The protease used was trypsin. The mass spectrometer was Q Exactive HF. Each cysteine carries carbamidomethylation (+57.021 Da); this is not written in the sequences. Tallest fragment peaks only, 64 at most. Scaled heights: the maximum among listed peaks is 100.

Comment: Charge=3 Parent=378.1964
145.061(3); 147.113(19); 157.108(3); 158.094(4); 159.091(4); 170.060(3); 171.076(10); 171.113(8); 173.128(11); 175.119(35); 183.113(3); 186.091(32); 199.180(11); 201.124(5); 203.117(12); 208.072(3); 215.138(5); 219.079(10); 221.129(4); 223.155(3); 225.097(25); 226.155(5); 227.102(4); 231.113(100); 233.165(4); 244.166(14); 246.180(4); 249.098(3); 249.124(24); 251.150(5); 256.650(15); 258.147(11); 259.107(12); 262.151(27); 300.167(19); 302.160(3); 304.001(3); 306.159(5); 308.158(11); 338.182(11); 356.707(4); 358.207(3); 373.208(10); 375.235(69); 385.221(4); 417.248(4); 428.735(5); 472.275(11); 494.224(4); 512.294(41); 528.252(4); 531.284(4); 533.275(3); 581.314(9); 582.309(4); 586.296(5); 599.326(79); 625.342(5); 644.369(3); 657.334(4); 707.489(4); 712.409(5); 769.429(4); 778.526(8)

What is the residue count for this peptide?
10 residues long.

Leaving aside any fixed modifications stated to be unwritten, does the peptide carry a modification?
None.

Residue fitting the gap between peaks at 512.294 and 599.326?
The spacing comes out at 87.032. That corresponds to serine (S), residue mass 87.032.

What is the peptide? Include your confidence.
1) EFSGLSHLSR, confident, 99%

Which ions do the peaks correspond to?
SG internal	145.061
y_1-H2O	157.108
y_1-NH3	158.094
GL internal	171.113
LS-CO internal	173.128
y_1	175.119
LS-H2O internal	183.113
LS internal	201.124
HL-CO internal	223.155
SH internal	225.097
a_2	249.124
HL internal	251.150
y_4++	256.650
SGL internal	258.147
b_2-H2O	259.107
y_2	262.151
y_5++	300.167
LSH internal	338.182
y_6++	356.707
y_3-NH3	358.207
y_3	375.235
y_7++	385.221
y_8++	428.735
y_4	512.294
y_5-H2O	581.314
y_5	599.326
y_6	712.409
y_7	769.429